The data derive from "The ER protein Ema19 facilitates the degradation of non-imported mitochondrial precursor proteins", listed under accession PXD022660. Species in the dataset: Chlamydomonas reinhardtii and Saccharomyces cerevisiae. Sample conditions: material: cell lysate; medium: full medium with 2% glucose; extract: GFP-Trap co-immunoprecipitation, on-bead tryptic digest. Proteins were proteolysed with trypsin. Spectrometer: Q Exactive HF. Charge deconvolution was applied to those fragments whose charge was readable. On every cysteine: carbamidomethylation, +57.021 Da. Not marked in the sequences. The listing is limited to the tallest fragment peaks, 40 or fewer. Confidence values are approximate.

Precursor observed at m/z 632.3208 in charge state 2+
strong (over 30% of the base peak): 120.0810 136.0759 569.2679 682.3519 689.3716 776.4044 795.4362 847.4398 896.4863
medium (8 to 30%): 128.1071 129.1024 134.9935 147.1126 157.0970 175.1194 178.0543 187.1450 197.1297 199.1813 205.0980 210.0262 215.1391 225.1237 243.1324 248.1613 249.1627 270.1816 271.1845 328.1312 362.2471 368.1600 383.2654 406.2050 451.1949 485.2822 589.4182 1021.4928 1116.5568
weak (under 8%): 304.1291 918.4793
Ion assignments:
- 120.0810: F immonium
- 136.0759: Y immonium
- 175.1194: y1
- 187.1450: int(TI-CO)
- 197.1297: int(TI-H2O)
- 205.0980: b2
- 215.1391: int(TI)
- 368.1600: b3
- 406.2050: y4
- 451.1949: b4-H2O
- 569.2679: y5
- 682.3519: y6
- 795.4362: y7
- 896.4863: y8
- 1116.5568: y10
Ranking: {"FGYTILYGSSR": "99%"}
Mods: none
Precursor error: -2.0 ppm
Explained intensity: 55%
Cleavages seen: 8 of 10
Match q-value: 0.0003
Species: Saccharomyces cerevisiae
Neutral mass: 1262.627 Da
Residues whose order the peaks leave open: G8-S10